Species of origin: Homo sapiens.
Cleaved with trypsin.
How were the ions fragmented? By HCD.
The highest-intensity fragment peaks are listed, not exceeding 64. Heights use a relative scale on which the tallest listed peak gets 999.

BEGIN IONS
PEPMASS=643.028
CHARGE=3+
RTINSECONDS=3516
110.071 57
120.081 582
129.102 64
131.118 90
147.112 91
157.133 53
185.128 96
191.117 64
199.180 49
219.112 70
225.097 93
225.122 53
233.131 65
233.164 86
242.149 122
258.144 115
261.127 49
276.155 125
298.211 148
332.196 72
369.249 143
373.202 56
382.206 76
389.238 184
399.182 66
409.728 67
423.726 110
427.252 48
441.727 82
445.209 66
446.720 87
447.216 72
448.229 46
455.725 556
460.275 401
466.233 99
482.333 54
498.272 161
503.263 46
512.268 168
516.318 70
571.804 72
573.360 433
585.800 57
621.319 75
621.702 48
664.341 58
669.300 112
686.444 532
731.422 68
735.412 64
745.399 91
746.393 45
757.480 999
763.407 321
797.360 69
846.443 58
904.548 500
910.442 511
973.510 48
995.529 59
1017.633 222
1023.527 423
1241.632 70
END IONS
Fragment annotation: 147.11 = y(1) +K | 276.16 = y(2) +E | 389.24 = y(3) +L | 460.28 = y(4) +A | 573.36 = y(5) +I | 686.44 = y(6) +L | 757.48 = y(7) +A | 904.55 = y(8) +F | 1017.63 = y(9) +L | 731.42 = y(13)²⁺ | 242.15 = b(2) +LQ | 664.34 = b(6) | 763.41 = b(7) +V | 382.21 = b(7)²⁺ | 910.44 = b(8) +M[Oxidation] | 455.73 = b(8)²⁺ | 1023.53 = b(9) +L | 512.27 = b(9)²⁺ | 585.80 = b(10)²⁺ +F | 1241.63 = b(11) +A | 621.32 = b(11)²⁺ | 129.10 = y(1)-H2O | 258.14 = y(2)-H2O | 225.12 = b(2)-NH3 | 448.23 = b(4)-H2O | 745.40 = b(7)-H2O | 373.20 = b(7)-H2O²⁺ | 846.44 = b(8)-CH4SO | 446.72 = b(8)-H2O²⁺ | 447.22 = b(8)-NH3²⁺ | 503.26 = b(9)-H2O²⁺ | 735.41 = a(7) | 995.53 = a(9) | 157.13 = internal-AL-CO | 185.13 = internal-AL | 191.12 = internal-FA-CO | 219.11 = internal-FA | 225.10 = internal-SH | 233.13 = internal-M[Oxidation]L-CO | 261.13 = internal-M[Oxidation]L | 298.21 = internal-ALI | 332.20 = internal-LFA | 369.25 = internal-ALIA | 427.25 = internal-IALE | 445.21 = internal-PTVM[Oxidation] | 110.07 = imm(H) | 120.08 = imm(F)
Best match: LQSHPTVM[Oxidation]LFALIALEK, 99%
Mods: oxidation on M8
Elemental formula: C89H147N21O24S
Theoretical neutral mass: 1926.0649 Da
Matched intensity: 86%
Protein's organism: Homo sapiens
Observed mass: 1926.062 Da